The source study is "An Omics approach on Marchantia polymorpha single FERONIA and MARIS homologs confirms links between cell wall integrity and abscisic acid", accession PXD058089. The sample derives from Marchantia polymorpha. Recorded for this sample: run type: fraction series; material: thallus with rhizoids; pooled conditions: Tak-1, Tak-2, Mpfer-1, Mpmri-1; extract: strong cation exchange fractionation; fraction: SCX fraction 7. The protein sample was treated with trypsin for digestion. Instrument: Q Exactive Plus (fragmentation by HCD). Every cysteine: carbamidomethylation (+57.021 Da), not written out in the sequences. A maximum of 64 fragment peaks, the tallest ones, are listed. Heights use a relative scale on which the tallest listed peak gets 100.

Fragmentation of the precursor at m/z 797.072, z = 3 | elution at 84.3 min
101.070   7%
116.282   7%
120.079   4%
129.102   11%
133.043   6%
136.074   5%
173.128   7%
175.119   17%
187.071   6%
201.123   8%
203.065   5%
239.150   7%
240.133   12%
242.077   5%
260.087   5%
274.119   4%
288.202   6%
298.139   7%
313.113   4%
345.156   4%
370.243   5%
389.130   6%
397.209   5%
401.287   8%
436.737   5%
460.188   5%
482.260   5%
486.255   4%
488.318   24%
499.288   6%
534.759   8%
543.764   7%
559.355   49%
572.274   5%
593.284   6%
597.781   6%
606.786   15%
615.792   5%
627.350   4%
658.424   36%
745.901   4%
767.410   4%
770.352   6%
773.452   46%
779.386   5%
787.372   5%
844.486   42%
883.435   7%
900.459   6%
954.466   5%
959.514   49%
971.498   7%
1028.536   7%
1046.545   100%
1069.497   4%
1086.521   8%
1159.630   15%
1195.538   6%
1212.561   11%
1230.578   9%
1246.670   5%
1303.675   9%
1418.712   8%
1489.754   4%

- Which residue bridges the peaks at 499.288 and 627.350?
  The spacing comes out at 128.062. That corresponds to glutamine (Q), residue mass 128.059.

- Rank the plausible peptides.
  1. QKLEQCLADGSLSDADVASLLR [0.99]

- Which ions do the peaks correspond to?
  101.070 a1; 120.079 b2-H2O 2+; 133.043 imm C(cam); 173.128 int SL-CO; 175.119 y1; 187.071 int AD; 201.123 int SL; 203.065 int SD; 239.150 b2-H2O; 240.133 b2-NH3; 242.077 int DGS-H2O; 260.087 int DGS; 274.119 int CL; 288.202 y2; 345.156 int CLA; 370.243 b3; 389.130 int SDAD; 401.287 y3; 460.188 int CLAD; 482.260 b4-NH3; 486.255 b8 2+; 488.318 y4; 499.288 b4; 534.759 b9-H2O 2+; 543.764 b9 2+; 559.355 y5; 572.274 b10 2+; 606.786 b11-H2O 2+; 615.792 b11 2+; 627.350 b5; 658.424 y6; 770.352 b6-NH3; 773.452 y7; 787.372 b6; 844.486 y8; 883.435 b7-NH3; 900.459 b7; 954.466 b8-NH3; 959.514 y9; 971.498 b8; 1028.536 y10-H2O; 1046.545 y10; 1069.497 b9-NH3; 1086.521 b9; 1159.630 y11; 1212.561 b11-H2O; 1230.578 b11; 1246.670 y12; 1303.675 y13; 1418.712 y14; 1489.754 y15

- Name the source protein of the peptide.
  Uncharacterized protein (AXG93_1712s1150, A0A176VYW6), residues 529 to 550.

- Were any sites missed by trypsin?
  1 skipped, after K2.

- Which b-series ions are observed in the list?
  b3, b4, b5, b6, b7, b8, b9, b10 and b11.